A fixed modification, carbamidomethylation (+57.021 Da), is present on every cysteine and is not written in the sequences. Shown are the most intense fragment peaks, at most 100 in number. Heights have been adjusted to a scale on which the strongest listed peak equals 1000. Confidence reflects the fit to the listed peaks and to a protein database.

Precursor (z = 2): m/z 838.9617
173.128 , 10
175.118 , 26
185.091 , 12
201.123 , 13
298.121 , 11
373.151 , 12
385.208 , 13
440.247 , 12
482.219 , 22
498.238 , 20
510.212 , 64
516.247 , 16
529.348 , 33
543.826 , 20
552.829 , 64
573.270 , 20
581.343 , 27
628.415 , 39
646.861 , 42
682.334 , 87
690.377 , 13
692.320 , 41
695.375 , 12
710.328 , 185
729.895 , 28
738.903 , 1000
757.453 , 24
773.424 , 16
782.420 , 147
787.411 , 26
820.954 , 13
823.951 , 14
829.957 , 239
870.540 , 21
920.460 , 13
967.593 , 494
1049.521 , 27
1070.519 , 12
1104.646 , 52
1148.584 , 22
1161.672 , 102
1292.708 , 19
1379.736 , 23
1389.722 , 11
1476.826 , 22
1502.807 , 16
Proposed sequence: LSPSMGHPLEVGLALR (confidence 99%)
Modified residues: none
Formula: C74H125N21O21S
Calculated mass: 1675.9080 Da
Mass error: +0.5 ppm
Backbone bonds with an ion: 13 of 15
Observed mass: 1675.909 Da
Order not shown by the fragments: G12-A14
Explained peaks: a2 = 173.128 | y1 = 175.118 | SP internal = 185.091 | b2 = 201.123 | PSMG internal = 373.151 | b4 = 385.208 | b5-H2O = 498.238 | PSMGH internal = 510.212 | b5 = 516.247 | y5 = 529.348 | y10-H2O++ = 543.826 | y10++ = 552.829 | b6 = 573.270 | y11++ = 581.343 | y6 = 628.415 | y12++ = 646.861 | a7 = 682.334 | y13++ = 690.377 | b7-H2O = 692.320 | b14++ = 695.375 | b7 = 710.328 | y14-H2O++ = 729.895 | y14++ = 738.903 | y7 = 757.453 | y15-H2O++ = 773.424 | y15++ = 782.420 | prec-H2O++ = 829.957 | y8 = 870.540 | b9 = 920.460 | y9 = 967.593 | b10 = 1049.521 | y10 = 1104.646 | b11 = 1148.584 | y11 = 1161.672 | y12 = 1292.708 | y13 = 1379.736 | b14 = 1389.722 | b15 = 1502.807

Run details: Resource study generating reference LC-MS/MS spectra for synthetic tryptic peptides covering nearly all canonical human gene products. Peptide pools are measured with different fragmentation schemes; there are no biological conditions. Sample conditions: run type: standard. Fragmentation was carried out by HCD. Material: synthetic peptides.